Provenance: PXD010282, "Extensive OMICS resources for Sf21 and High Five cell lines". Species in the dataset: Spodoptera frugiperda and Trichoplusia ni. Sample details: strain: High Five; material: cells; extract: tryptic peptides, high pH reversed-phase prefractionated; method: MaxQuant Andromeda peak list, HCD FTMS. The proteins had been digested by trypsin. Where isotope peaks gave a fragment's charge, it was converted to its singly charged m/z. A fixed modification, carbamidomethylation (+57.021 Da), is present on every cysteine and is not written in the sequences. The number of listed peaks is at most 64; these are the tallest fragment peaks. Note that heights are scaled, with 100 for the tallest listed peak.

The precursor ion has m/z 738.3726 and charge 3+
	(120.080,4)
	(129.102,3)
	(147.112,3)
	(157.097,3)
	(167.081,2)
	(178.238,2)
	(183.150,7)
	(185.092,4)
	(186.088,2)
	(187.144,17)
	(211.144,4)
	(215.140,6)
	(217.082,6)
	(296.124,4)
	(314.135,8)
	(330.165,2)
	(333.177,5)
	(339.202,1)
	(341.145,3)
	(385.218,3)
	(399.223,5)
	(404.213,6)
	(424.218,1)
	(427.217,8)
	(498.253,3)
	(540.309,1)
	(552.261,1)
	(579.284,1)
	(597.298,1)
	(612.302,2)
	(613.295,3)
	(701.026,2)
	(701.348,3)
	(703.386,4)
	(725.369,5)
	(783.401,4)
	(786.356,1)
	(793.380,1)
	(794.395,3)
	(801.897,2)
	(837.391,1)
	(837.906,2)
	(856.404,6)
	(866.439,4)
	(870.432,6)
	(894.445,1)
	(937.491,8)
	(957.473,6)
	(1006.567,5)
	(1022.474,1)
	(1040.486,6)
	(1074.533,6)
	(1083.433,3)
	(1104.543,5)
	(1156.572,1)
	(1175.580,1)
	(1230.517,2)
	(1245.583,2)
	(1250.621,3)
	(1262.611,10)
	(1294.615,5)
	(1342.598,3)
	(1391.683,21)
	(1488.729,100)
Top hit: LPSEIANPPGYHAYWLAGEK
Certainty: very strong, 99%
Could also be: none found
Elemental formula: C104H149N25O29; Intensity explained: 66%; Backbone bonds with an ion: 14 of 19; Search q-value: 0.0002; Protein's organism: Trichoplusia ni; Order taken from the database: L1-P2, S3-E4, G10-Y11, W15-L16, G18-E19
Peak labels: y1-H2O (129.102); y1 (147.112); int(PS-CO) (157.097); int(PS-H2O) (167.081); a2 (183.150); int(PS) (185.092); int(AN) (186.088); b2 (211.144); int(SE) (217.082); int(PSE-H2O) (296.124); int(PSE) (314.135); int(SEI) (330.165); y3 (333.177); a4 (399.223); y4 (404.213); b4 (427.217); int(PSEIA) (498.253); b5 (540.309); int(PSEIAN) (612.302); y6 (703.386); b7 (725.369); y14-NH3(2+) (793.380); y14(2+) (801.897); y15(2+) (837.391); y7 (866.439); y8 (937.491); y9 (1074.533); y11 (1294.615); y12 (1391.683); y13 (1488.729)